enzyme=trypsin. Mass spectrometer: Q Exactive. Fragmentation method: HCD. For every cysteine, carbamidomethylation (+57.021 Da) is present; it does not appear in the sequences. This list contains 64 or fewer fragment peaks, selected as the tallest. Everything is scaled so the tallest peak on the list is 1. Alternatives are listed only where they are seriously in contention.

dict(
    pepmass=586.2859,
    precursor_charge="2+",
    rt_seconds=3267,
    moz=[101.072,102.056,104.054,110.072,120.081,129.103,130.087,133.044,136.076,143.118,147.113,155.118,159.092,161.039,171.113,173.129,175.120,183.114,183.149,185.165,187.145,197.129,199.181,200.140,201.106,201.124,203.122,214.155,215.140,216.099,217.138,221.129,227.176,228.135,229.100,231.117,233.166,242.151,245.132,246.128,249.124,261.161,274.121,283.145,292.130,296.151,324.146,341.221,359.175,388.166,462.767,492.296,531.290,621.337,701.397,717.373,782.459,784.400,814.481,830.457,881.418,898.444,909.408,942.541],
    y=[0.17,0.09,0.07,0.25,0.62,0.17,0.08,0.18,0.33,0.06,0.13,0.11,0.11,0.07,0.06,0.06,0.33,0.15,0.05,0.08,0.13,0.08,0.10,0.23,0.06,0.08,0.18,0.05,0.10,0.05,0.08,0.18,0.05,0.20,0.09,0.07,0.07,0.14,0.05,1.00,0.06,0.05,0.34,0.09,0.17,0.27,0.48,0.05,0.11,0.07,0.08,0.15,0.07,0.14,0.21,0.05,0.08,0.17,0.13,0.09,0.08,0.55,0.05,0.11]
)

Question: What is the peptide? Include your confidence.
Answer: CINYEAFVR (0.99)

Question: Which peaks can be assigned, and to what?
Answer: a2 246.128; immonium F 120.081; y7 898.444; b2 274.121; immonium Y 136.076; y1 175.120; int IN-CO 200.140; int IN 228.135; a1 133.044; y6 784.400; y4 492.296; y5 621.337; immonium E 102.056; y7-NH3 881.418; b3 388.166

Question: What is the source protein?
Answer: Myosin light polypeptide 6 (MYL6, P60660), residues 138 to 146.